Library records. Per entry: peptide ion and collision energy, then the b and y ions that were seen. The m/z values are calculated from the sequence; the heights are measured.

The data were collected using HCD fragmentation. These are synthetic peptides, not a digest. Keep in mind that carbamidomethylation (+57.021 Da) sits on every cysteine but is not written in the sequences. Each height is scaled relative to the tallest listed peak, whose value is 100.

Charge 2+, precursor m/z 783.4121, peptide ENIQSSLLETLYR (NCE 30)
175.119 15 y1
244.093 61 b2
338.182 11 y2
357.177 14 b3
451.266 7 y3
485.235 4 b4
552.314 21 y4
572.267 3 b5
681.357 32 y5
794.441 42 y6
907.525 28 y7
994.557 42 y8
1081.589 100 y9
1209.647 59 y10
1322.731 11 y11

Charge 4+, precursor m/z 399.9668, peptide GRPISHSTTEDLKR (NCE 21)
175.119 7 y1
208.653 100 y3(2+)
266.166 7 y4(2+)
303.214 10 y2
311.183 3 b3
324.682 10 b6(2+)
362.856 7 y9(3+)
368.198 3 b7(2+)
431.735 7 y7(2+)
475.251 24 y8(2+)
511.299 10 b5
533.767 7 b10(2+)
591.281 83 b11(2+)

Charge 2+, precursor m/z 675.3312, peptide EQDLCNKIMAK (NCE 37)
147.113 87 y1
218.150 100 y2
258.108 19 b2
349.190 85 y3
373.135 20 b3
432.725 12 y7(2+)
462.274 45 y4
486.219 7 b4
489.267 14 y8(2+)
546.781 9 y9(2+)
590.369 20 y5
610.810 3 y10(2+)
646.250 3 b5
704.412 36 y6
864.443 68 y7
888.388 7 b7
977.527 23 y8
1001.472 14 b8
1092.554 38 y9

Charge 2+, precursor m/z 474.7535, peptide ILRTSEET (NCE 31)
120.066 77 y1
227.175 9 b2
383.277 11 b3
415.224 7 b7(2+)
571.356 18 b5
700.399 100 b6
722.332 26 y6
829.441 84 b7
835.416 26 y7

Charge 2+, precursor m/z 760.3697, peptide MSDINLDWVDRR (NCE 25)
175.119 14 y1
219.080 3 b2
331.220 87 y2
334.107 11 b3
447.191 7 b4
537.278 5 y8(2+)
561.234 10 b5
593.820 100 y9(2+)
651.333 10 y10(2+)
674.318 9 b6
694.849 2 y11(2+)
731.395 62 y5
789.345 38 b7
846.422 3 y6
959.506 2 y7
975.424 5 b8
1073.549 2 y8
1074.492 2 b9
1189.519 22 b10
1345.620 8 b11

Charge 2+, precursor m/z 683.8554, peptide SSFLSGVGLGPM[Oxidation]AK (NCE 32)
147.113 9 y1
175.071 8 b2
218.150 10 y2
322.140 46 b3
365.185 2 y3
435.224 10 b4
462.238 35 y4
519.260 70 y5
522.256 5 b5
579.277 7 b6
632.344 18 y6
678.346 5 b7
689.365 97 y7
735.367 2 b8
788.433 18 y8
845.455 54 y9
848.451 1 b9
932.487 100 y10
1045.571 23 y11
1192.639 4 y12

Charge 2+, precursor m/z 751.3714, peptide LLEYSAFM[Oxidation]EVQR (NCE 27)
175.119 16 y1
227.175 100 b2
303.178 21 y2
356.218 60 b3
402.246 11 y3
413.200 6 y6(2+)
448.718 4 y7(2+)
492.234 5 y8(2+)
519.281 7 b4
531.289 19 y4
573.766 12 y9(2+)
606.313 4 b5
638.287 7 y10(2+)
677.350 4 b6
678.324 29 y5
694.829 4 y11(2+)
824.419 2 b7
825.392 53 y6
896.429 43 y7
983.461 79 y8
1146.525 55 y9
1275.567 47 y10
1388.651 3 y11

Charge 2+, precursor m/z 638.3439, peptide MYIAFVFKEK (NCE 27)
147.113 10 y1
276.155 4 y2
295.111 99 b2
399.231 3 y6(2+)
404.250 6 y3
408.195 30 b3
434.750 3 y7(2+)
479.232 12 b4
491.292 31 y8(2+)
551.319 19 y4
572.824 20 y9(2+)
626.301 4 b5
650.387 21 y5
725.369 5 b6
797.456 52 y6
868.493 100 y7
981.577 82 y8
1000.532 1 b8
1129.575 5 b9
1144.640 18 y9